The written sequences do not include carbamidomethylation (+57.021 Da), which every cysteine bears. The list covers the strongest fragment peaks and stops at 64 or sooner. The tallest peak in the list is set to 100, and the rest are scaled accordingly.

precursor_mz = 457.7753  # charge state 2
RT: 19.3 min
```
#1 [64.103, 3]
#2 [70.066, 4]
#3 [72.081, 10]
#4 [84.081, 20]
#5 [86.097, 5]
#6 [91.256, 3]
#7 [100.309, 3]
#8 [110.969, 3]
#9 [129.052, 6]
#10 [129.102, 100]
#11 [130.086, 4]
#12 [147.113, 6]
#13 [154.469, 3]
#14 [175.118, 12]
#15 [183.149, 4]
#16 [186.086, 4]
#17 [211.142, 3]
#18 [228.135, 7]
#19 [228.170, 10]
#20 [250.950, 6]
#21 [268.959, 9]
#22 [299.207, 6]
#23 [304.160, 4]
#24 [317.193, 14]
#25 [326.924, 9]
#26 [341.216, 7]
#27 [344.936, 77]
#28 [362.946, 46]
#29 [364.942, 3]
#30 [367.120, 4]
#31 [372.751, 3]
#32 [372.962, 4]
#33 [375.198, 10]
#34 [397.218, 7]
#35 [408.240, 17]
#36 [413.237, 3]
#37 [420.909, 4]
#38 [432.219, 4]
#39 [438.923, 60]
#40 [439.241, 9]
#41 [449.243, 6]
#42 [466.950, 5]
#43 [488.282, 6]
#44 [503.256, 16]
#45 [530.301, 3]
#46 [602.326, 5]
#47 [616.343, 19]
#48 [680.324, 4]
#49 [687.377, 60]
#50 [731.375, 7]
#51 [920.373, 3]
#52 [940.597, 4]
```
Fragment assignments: y(1)+ +R at 175.118, y(3)+ +AA at 317.193, y(4)+ +D at 432.219, y(5)+ +A at 503.256, y(6)+ +L at 616.343, y(7)+ +A at 687.377, y(8)++ +K at 408.240, b(2)+ +VK at 228.170, b(3)+ +A at 299.207, b(2)-NH3+ at 211.142, imm. V at 72.081, imm. K-NH3 at 84.081, imm. L/I at 86.097
Likeliest peptide: VKALADAAR, probability 99%
Modified residues: none | Calculated monoisotopic mass: 913.5345 Da | Error: +1.7 ppm | Matched intensity: 30% | Bond coverage: 7 of 8 | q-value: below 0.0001 | Precursor neutral mass: 913.536 Da | Order not fixed by the main ion series: none

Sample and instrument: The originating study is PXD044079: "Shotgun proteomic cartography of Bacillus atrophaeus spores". This one is from Bacillus atrophaeus ATCC 9372. The protease here was trypsin. Mass spectrometer: Q Exactive HF.